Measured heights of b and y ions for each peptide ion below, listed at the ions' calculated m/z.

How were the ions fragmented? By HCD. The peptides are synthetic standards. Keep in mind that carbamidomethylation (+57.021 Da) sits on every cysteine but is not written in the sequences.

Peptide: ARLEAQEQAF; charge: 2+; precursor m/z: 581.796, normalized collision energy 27
[166.086, 8755] y(1); [228.146, 684] b(2);
[237.123, 6602] y(2); [271.158, 198] b(5)^2+;
[335.188, 2112] b(6)^2+; [341.230, 342] b(3);
[365.182, 694] y(3); [399.709, 7163] b(7)^2+;
[463.738, 4636] b(8)^2+; [470.272, 3198] b(4);
[494.225, 251] y(4); [499.257, 6611] b(9)^2+;
[541.309, 3745] b(5); [622.283, 116] y(5);
[669.368, 9639] b(6); [693.320, 105] y(6);
[798.410, 7505] b(7); [926.469, 10000] b(8);
[935.447, 78] y(8); [997.506, 4915] b(9)

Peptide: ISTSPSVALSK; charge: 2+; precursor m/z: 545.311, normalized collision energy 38
[147.113, 6729] y(1); [201.123, 7236] b(2);
[234.145, 2947] y(2); [347.229, 2450] y(3);
[351.213, 5557] y(7)^2+; [418.266, 4851] y(4);
[517.334, 1555] y(5); [604.366, 2927] y(6);
[701.419, 10000] y(7); [788.451, 3760] y(8);
[889.499, 3672] y(9); [943.509, 563] b(10);
[976.531, 4309] y(10)

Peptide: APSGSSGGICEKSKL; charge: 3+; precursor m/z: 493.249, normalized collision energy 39
[132.102, 3799] y(1); [169.097, 6636] b(2);
[256.129, 869] b(3); [260.197, 4011] y(2);
[313.151, 649] b(4); [347.229, 4233] y(3);
[382.702, 2145] y(6)^2+; [439.244, 596] y(7)^2+;
[467.755, 989] y(8)^2+; [475.324, 5874] y(4);
[496.266, 1610] y(9)^2+; [539.782, 2568] y(10)^2+;
[583.298, 1085] y(11)^2+; [601.258, 1560] b(8);
[604.366, 3301] y(5); [611.808, 1688] y(12)^2+;
[655.324, 2620] y(13)^2+; [714.342, 565] b(9);
[764.397, 10000] y(6); [877.481, 1001] y(7);
[934.503, 1859] y(8); [991.524, 3604] y(9);
[1078.556, 1599] y(10); [1165.588, 339] y(11);
[1222.610, 393] y(12); [1309.642, 382] y(13)

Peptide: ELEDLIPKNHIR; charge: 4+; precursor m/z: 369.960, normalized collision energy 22
[175.119, 182] y(1); [213.135, 22] y(3)^2+;
[243.134, 109] b(2); [255.489, 367] y(6)^3+;
[270.156, 36] y(4)^2+; [288.203, 115] y(2);
[293.184, 247] y(7)^3+; [330.878, 255] y(8)^3+;
[334.204, 320] y(5)^2+; [369.221, 873] y(9)^3+;
[382.730, 10000] y(6)^2+; [412.235, 478] y(10)^3+;
[439.272, 1254] y(7)^2+; [449.930, 70] y(11)^3+;
[487.203, 139] b(4); [495.814, 278] y(8)^2+;
[539.305, 767] y(4); [553.327, 326] y(9)^2+;
[600.288, 162] b(5); [617.849, 135] y(10)^2+;
[667.400, 285] y(5); [764.453, 169] y(6)

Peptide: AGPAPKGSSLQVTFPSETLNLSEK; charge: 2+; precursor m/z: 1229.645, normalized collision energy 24
[226.119, 909] b(3); [276.155, 519] y(2);
[297.156, 929] b(4); [363.187, 2319] y(3);
[476.271, 1365] y(4); [522.303, 1752] b(6);
[579.325, 766] b(7); [590.314, 1871] y(5);
[666.357, 718] b(8); [703.398, 628] y(6);
[753.389, 539] b(9); [804.446, 1639] y(7);
[866.473, 1893] b(10); [933.489, 677] y(8);
[994.532, 1499] b(11); [1020.521, 461] y(9);
[1048.555, 615] b(21)^2+; [1081.571, 7354] y(20)^2+;
[1092.071, 594] b(22)^2+; [1093.600, 3621] b(12);
[1117.573, 10000] y(10); [1156.592, 1392] b(23)^2+;
[1165.616, 3782] y(22)^2+; [1194.126, 870] y(23)^2+;
[1194.648, 2993] b(13); [1264.642, 2959] y(11);
[1341.716, 7920] b(14); [1365.690, 3696] y(12);
[1464.758, 1410] y(13); [1592.817, 733] y(14);
[1654.844, 1072] b(17); [1755.891, 609] b(18);
[1868.975, 839] b(19); [1936.986, 842] y(18)

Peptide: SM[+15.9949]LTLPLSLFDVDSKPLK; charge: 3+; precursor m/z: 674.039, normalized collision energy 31
[147.113, 3828] y(1); [235.075, 5532] b(2);
[260.197, 1757] y(2); [348.159, 1141] b(3);
[357.250, 4646] y(3); [485.345, 4270] y(4);
[562.291, 1918] b(5); [581.329, 2080] y(10)^2+;
[687.404, 10000] y(6); [729.914, 5972] y(13)^2+;
[772.427, 1550] b(7); [786.456, 2969] y(14)^2+;
[893.522, 1748] y(16)^2+; [901.499, 2131] y(8);
[1048.567, 2896] y(9); [1161.651, 4980] y(10)

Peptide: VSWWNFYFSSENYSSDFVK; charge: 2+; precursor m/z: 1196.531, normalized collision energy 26
[147.113, 911] y(1); [246.181, 434] y(2);
[373.187, 1816] b(3); [393.250, 1482] y(3);
[508.277, 970] y(4); [559.266, 1512] b(4);
[595.309, 1237] y(5); [673.309, 1700] b(5);
[682.341, 3474] y(6); [820.378, 2329] b(6);
[845.404, 1727] y(7); [917.402, 281] y(15)^2+;
[959.447, 2607] y(8); [983.441, 2386] b(7);
[1010.442, 2277] y(16)^2+; [1088.490, 2041] y(9);
[1103.481, 1890] y(17)^2+; [1130.509, 1334] b(8);
[1175.521, 4268] y(10); [1262.554, 10000] y(11);
[1409.622, 8535] y(12); [1572.685, 5361] y(13);
[1719.754, 1600] y(14); [1833.797, 1204] y(15)

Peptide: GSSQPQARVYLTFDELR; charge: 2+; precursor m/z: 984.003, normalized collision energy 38
[145.061, 2172] b(2); [175.119, 9688] y(1);
[288.203, 10000] y(2); [417.246, 9746] y(3);
[679.341, 644] y(5); [780.389, 2040] y(6);
[804.431, 820] y(13)^2+; [812.401, 2064] b(8);
[893.473, 1089] y(7); [1056.536, 3191] y(8);
[1074.533, 729] b(10); [1155.604, 2690] y(9);
[1187.617, 638] b(11); [1550.760, 4580] b(14)

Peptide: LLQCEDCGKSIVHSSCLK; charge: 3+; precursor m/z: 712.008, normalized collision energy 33
[147.113, 9272] y(1); [227.175, 4202] b(2);
[260.197, 2450] y(2); [355.234, 1880] b(3);
[366.179, 1642] y(6)^2+; [507.260, 3945] y(4);
[594.292, 7759] y(5); [688.345, 4590] y(12)^2+;
[731.350, 10000] y(6); [810.379, 1851] y(14)^2+;
[830.419, 4023] y(7); [890.395, 4216] y(15)^2+;
[943.503, 1570] y(8); [1030.535, 4729] y(9)

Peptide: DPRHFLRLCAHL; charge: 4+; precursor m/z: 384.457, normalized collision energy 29
[132.102, 10000] y(1); [253.627, 700] b(4)^2+;
[269.161, 1287] y(2); [340.198, 1003] y(3);
[343.860, 1455] y(8)^3+; [385.211, 6929] y(6)^2+;
[389.547, 1869] y(9)^3+; [441.580, 1704] y(10)^3+;
[441.753, 6592] y(7)^2+; [473.931, 1454] y(11)^3+;
[506.247, 643] b(4); [515.287, 6499] y(8)^2+;
[583.816, 865] y(9)^2+; [633.830, 610] b(10)^2+

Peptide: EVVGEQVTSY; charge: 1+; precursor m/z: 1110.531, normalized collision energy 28
[182.081, 132] y(1); [229.118, 1812] b(2);
[269.113, 722] y(2); [328.187, 1588] b(3);
[370.161, 872] y(3); [385.208, 1245] b(4);
[469.229, 693] y(4); [514.251, 3391] b(5);
[597.288, 2969] y(5); [642.309, 10000] b(6);
[726.330, 236] y(6); [741.378, 7646] b(7);
[783.352, 469] y(7); [842.425, 2290] b(8);
[882.420, 1719] y(8); [929.457, 858] b(9)

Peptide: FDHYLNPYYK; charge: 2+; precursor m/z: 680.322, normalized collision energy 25
[147.113, 1068] y(1); [263.103, 245] b(2);
[310.176, 2266] y(2); [395.680, 112] b(6)^2+;
[400.162, 3047] b(3); [444.206, 928] b(7)^2+;
[473.239, 215] y(3); [525.738, 428] b(8)^2+;
[549.274, 10000] y(8)^2+; [563.225, 1488] b(4);
[570.292, 2156] y(4); [606.788, 1753] y(9)^2+;
[676.309, 1288] b(5); [684.335, 1609] y(5);
[790.352, 2303] b(6); [797.419, 2742] y(6);
[887.405, 192] b(7); [960.483, 3315] y(7);
[1050.468, 1181] b(8); [1097.542, 496] y(8);
[1212.568, 110] y(9); [1213.531, 629] b(9)